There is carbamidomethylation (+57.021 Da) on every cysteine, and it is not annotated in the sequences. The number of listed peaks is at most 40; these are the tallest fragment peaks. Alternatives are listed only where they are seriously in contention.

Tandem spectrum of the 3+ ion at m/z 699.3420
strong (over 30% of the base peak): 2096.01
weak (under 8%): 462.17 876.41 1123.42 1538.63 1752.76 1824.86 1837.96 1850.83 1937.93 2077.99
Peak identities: 1824.86 [y17]; 1937.93 [y18]; 1123.42 [b11]; 1850.83 [b18]; 2096.01 [p]
ID: SALANAENNAELSVDTLVVK + a calcium ion in place of two protons (+37.947 Da) (site open) (40%)
Neutral mass: 2095.004 Da

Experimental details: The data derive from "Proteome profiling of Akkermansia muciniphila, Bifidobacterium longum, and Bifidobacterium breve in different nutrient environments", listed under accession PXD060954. This sample is of Akkermansia muciniphila ATCC BAA-835 origin. Conditions of this sample: strain: ATCC BAA-835; treatment: monoculture; medium: BHI base medium; material: cell pellet; time: 24 h. The digest was prepared with trypsin. The mass spectrometer was timsTOF Pro.